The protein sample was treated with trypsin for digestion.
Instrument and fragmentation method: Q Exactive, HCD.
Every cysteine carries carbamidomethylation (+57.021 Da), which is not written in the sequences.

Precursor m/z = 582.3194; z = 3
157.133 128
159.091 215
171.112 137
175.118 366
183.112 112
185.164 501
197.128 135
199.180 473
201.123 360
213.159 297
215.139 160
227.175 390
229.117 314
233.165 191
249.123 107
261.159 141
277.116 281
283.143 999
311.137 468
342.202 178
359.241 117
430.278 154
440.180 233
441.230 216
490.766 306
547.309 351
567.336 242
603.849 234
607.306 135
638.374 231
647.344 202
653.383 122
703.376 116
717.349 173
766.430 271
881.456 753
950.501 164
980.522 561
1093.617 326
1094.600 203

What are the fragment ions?
283.143 is a2 | 881.456 is y8 | 980.522 is y9 | 185.164 is internal-VI-CO | 199.180 is internal-IL-CO | 311.137 is b2 | 227.175 is internal-IL | 175.118 is y1 | 201.123 is internal-EV-CO | 547.309 is y10 2+ | 1093.617 is y10 | 229.117 is internal-EV | 490.766 is y9 2+ | 213.159 is internal-VI | 277.116 is internal-FE | 766.430 is y7 | 567.336 is y5 | 603.849 is y11 2+ | 440.180 is b3 | 638.374 is y6 | 441.230 is y8 2+ | 342.202 is internal-EVI | 430.278 is y4 | 653.383 is y12 2+ | 359.241 is y3 | 249.123 is internal-FE-CO

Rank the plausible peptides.
YFEVILVDQAHAAIR (confidence 0.99)

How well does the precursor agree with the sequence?
Since the calculated m/z is 582.3175, the error works out to +3.2 ppm.

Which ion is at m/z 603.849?
The ion y11 2+ gives the peak at m/z 603.849; it corresponds to the last 11 residues (ILVDQAHAAIR), charge 2+.

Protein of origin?
Ribosomal protein L15 (LOC104229169, A0A1U7X0R3, Nicotiana sylvestris), residues 129 to 143; the same sequence is also encoded elsewhere (other genes: 1).

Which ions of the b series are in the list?
b2 and b3.